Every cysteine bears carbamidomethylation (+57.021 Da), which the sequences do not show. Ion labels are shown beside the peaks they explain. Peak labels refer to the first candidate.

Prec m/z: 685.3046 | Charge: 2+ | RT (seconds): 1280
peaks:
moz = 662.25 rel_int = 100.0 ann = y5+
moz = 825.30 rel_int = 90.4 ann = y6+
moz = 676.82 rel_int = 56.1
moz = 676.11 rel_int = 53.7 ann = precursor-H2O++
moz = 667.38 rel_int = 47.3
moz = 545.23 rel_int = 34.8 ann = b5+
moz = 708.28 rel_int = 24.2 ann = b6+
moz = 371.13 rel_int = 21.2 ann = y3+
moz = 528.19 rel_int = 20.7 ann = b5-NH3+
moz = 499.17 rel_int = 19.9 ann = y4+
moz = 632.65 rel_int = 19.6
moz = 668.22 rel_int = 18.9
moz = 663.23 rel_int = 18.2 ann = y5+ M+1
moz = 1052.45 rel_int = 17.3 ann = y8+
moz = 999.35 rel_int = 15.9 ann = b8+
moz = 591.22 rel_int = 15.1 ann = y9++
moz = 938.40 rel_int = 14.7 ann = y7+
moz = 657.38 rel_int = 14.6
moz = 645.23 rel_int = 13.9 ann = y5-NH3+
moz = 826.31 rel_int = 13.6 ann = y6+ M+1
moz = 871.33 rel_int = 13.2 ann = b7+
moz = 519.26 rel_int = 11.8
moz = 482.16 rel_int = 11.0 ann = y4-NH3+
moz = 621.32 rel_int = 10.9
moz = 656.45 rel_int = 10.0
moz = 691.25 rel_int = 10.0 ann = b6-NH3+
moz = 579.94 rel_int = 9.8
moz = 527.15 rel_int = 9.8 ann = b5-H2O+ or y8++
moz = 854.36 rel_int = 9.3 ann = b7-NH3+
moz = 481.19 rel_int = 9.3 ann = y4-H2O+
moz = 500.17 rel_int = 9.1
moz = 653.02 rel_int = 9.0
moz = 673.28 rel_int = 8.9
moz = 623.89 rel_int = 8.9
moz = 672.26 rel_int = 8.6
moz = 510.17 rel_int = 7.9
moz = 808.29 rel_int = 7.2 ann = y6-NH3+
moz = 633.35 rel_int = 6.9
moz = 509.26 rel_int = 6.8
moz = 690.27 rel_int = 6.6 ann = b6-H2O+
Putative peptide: STENLYYQHQS, probability 99%
PTMs: none; Theoretical neutral mass: 1368.5946 Da; Precursor error: +0.0 ppm; Explained intensity: 67%; Cleavages seen: 7 of 10; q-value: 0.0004; Peptide ends: one end was not made by the enzyme; Order taken from the database: S1-T2, H9-S11

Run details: Recorded for this sample: run type: standard; material: synthetic tryptic peptide pool. Peptides were fragmented with CID and the spectra were recorded on Orbitrap Fusion ETD. Fragment masses are of low resolution, good to about 0.5 m/z. These are synthetic peptides, not a digest.